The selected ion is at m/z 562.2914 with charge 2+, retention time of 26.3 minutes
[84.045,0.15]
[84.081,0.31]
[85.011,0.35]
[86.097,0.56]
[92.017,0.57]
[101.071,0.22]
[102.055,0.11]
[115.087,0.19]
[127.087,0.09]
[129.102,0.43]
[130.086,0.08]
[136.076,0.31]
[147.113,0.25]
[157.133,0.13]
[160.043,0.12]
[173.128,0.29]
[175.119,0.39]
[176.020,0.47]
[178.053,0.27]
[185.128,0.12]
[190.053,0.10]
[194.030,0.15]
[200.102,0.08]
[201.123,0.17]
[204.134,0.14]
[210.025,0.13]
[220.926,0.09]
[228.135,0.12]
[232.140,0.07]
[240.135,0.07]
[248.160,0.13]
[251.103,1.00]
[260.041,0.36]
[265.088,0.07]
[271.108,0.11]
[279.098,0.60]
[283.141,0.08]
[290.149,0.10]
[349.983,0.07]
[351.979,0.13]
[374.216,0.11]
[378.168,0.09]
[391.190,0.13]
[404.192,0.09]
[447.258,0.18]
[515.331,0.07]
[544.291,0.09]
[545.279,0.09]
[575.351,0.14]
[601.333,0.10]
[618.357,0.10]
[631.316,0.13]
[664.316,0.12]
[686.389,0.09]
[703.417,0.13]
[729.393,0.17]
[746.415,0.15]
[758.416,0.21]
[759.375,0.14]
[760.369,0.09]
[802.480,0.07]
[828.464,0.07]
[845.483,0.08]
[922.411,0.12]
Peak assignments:
147.113 → y1 +K
248.160 → y2 +T
447.258 → y4 +AQ
618.357 → y5 +K[Carbamyl]
746.415 → y6 +Q
845.483 → y7 +V
279.098 → b2 +DY
378.168 → b3 +V
129.102 → y1-H2O
130.086 → y1-NH3
601.333 → y5-NH3
729.393 → y6-NH3
828.464 → y7-NH3
251.103 → a2
84.045 → Q-NH3 immonium
84.081 → K-NH3 immonium
101.071 → Q immonium
136.076 → Y immonium
Rank 1: DYVQK[Carbamyl]AQTK (probable)
Formula: C48H78N14O17 | Calculated mass: 1122.5669 Da | Precursor error: +1.2 ppm | Backbone bonds with an ion: 6 of 8 | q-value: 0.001 | Neutral mass: 1122.568 Da

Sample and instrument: In terms of species, the sample is from Homo sapiens. Enzyme: trypsin. The spectra come from Q Exactive HF, and fragmentation was by HCD.